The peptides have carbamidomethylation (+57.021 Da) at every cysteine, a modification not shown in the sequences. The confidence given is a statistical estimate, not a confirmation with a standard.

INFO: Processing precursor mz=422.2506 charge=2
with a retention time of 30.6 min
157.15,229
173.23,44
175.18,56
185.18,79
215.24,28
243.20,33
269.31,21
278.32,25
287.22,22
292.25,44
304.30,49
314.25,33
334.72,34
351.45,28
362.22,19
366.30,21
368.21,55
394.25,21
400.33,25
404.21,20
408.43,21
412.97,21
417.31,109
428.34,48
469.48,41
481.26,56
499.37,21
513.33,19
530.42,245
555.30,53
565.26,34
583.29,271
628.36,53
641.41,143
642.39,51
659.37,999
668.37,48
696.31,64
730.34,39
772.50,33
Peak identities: y1 +R (175.18), y2 +E (304.30), y3 +L (417.31), y4 +L (530.42), y5 +E (659.37), y6 +I (772.50), b2 +AI (185.18), b3 +E (314.25), y2-NH3 (287.22), y3-NH3 (400.33), y4-NH3 (513.33), a2 or y1-H2O (157.15), y5-H2O or a6 (641.41)
Putative peptide: AIELLER, confident, 98%
Mass error: +0.6 ppm; Matched intensity: 63%; Backbone bonds with an ion: 6 of 6; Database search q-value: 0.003; Stretches of unproven order: none

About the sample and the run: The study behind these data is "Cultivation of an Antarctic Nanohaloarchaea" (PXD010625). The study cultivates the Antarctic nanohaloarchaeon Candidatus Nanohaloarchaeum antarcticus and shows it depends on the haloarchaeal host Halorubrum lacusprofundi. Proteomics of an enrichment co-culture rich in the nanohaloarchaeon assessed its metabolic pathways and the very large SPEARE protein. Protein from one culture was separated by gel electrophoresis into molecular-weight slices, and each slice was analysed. Conditions of this sample: run type: fraction series; organism: Candidatus Nanohaloarchaeum antarcticus with Halorubrum lacusprofundi (enrichment co-culture); material: cells (whole cell protein extract); extract: SDS-PAGE gel slice, in-gel trypsin digest; fraction: gel slice below 52 kDa. The protease used was trypsin. Instrument: Orbitrap Fusion Lumos. Fragments were measured at unit resolution, so match them within 0.5 m/z.